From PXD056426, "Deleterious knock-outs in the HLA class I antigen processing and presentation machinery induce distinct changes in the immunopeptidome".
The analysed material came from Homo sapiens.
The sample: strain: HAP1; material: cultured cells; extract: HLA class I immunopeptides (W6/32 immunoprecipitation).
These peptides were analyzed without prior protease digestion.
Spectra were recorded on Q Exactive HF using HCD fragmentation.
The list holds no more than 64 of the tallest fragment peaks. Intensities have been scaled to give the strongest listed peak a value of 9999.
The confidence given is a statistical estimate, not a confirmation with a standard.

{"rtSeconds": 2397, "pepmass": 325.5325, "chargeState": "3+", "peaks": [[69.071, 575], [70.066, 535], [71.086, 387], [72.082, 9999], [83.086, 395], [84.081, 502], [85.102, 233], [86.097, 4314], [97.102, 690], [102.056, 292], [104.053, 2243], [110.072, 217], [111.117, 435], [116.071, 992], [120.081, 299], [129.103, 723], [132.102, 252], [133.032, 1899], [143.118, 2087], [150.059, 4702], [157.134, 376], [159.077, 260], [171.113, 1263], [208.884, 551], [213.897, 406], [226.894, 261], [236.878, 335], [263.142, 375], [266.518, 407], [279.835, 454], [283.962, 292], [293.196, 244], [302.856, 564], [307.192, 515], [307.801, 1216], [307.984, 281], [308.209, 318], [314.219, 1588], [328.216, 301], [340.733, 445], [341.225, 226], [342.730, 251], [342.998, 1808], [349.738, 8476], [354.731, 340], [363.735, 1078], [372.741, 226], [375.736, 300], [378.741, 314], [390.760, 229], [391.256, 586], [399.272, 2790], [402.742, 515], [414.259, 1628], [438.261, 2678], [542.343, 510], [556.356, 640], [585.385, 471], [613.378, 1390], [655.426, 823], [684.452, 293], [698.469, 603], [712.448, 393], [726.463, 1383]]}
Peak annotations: 72.08: V immonium | 150.06: y1 | 86.10: L/I immonium | 438.26: y8^2 | 104.05: M immonium | 143.12: a2 | 171.11: b2 | 402.74: y7^2 | 84.08: K-17 immonium | 712.45: b7 | 263.14: y2 | 684.45: a7 | 159.08: int. SA
Proposed peptide: VAVRKSAIM
Confidence: 65%
Close rivals: AVRKSAIMV, probability 10%; something else, probability 25%
The fragments do not clearly separate these candidates.
Measured neutral mass: 973.576 Da